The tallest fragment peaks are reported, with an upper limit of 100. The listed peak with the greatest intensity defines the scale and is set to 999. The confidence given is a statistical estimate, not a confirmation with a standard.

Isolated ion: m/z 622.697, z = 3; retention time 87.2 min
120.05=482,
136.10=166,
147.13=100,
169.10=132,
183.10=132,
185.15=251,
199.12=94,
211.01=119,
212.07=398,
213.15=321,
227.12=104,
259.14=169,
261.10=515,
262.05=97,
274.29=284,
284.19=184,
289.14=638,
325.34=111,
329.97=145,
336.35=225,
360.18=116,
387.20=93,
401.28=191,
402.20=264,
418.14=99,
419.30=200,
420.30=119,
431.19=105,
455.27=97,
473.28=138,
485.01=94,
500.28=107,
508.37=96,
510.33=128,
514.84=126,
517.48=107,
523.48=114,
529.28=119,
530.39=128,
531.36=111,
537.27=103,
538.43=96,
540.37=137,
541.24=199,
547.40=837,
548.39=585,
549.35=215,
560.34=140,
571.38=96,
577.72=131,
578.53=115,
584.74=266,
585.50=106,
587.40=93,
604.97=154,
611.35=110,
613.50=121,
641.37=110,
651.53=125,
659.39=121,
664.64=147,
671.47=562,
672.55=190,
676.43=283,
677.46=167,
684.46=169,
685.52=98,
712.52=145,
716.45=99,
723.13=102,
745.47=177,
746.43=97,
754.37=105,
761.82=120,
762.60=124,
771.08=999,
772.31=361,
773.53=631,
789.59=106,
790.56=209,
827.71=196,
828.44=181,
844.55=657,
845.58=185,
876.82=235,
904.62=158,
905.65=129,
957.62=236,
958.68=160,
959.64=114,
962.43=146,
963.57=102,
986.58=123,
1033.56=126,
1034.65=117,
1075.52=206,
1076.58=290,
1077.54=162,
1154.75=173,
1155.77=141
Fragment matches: 120.05 -> imm. F; 147.13 -> y1+; 185.15 -> a2+; 284.19 -> b3+; 529.28 -> y11++; 547.40 -> b6-H2O+ or b11++; 577.72 -> y12++; 651.53 -> y13++; 671.47 -> y7+; 672.55 -> y7+ iso1; 712.52 -> b7+; 827.71 -> y17++; 986.58 -> y10+; 1154.75 -> y12+; 1155.77 -> y12+ iso1
Putative peptide: LVAPALFPADVTPAASVVK [99%]
PTMs: none; Elemental formula: C88H144N20O24; Calculated mass: 1865.0662 Da; Intensity explained: 19%; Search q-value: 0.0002; Species: Toxoplasma gondii; Neutral mass: 1865.069 Da

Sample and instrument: The sample was taken from Toxoplasma gondii. Digestion enzyme: trypsin. Run on Orbitrap Eclipse. The fragment scans are low resolution (about ±0.5 m/z).